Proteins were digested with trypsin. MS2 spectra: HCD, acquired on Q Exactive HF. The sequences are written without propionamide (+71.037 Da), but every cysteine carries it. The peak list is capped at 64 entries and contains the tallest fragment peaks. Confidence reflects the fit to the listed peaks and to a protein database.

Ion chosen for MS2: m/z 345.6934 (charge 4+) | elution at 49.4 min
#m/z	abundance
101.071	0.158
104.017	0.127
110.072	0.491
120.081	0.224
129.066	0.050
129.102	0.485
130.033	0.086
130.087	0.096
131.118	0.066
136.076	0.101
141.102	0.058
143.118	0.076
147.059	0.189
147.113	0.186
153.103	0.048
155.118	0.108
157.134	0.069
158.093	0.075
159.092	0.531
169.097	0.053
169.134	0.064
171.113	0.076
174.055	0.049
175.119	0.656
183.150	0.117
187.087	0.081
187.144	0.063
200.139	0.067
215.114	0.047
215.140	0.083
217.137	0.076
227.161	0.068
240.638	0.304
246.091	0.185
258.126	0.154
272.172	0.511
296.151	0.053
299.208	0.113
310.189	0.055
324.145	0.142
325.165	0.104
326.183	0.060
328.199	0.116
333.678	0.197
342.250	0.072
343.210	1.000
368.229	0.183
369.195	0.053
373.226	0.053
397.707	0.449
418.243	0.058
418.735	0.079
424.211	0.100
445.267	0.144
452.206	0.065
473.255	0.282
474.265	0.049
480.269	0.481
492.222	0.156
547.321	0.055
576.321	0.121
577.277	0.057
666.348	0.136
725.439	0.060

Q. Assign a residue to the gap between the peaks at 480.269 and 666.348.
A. Gap: 186.079 | Match: tryptophan (W) | Residue mass: 186.079

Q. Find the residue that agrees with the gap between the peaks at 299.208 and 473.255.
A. Delta = 174.047; match: cysteine (C) with propionamide (residue mass 174.046).

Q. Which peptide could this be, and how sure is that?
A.
1. KVACIGAWHPAR (0.90)

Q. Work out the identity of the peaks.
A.
mz,ion
101.071,int(GA-28)
110.072,imm. H
129.066,int(GA)
141.102,b3-18(2+)
143.118,int(VA-28)
158.093,y1-17
159.092,imm. W
169.097,int(PA)
171.113,int(VA)
175.119,y1
240.638,y4(2+)
246.091,int(AC)
258.126,int(AW)
296.151,int(WH-28)
299.208,b3
324.145,int(WH)
325.165,y5-17(2+)
326.183,y3-17
333.678,y5(2+)
343.210,y3
369.195,y6(2+)
397.707,y7(2+)
452.206,int(GAWH)
473.255,b4
480.269,y4
666.348,y5